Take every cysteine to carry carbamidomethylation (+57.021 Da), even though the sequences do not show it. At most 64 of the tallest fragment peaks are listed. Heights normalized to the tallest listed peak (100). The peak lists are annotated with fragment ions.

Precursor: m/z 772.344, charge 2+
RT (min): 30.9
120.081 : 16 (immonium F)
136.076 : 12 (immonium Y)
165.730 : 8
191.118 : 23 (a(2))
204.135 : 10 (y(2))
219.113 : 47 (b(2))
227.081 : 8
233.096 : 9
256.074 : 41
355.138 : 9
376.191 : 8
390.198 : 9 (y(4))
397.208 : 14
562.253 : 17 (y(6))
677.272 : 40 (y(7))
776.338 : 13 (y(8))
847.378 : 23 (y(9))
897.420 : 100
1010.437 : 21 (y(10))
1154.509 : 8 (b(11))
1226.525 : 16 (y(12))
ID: AFVSEYAVN[+0.9840]GDDAGK (confidence 99%)
Elemental formula: C67H98N16O26
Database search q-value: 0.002
From protein: non-reducing end alpha-L-arabinofuranosidase (OLEA9_A093401, A0A8S0T9M2)
Protein positions: 456-470
Order not shown by the fragments: A1-F2, S4-E5, G10-D11, D12-A13, G14-K15

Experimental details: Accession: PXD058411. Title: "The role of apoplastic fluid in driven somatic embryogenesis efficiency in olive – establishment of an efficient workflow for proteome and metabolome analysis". The sample is from Olea europaea subsp. europaea. The sample: strain: cultivar Galega vulgar, embryogenic line; material: conditioned culture medium (secretome). Digestion was done with trypsin. The instrument used was Orbitrap Exploris 240.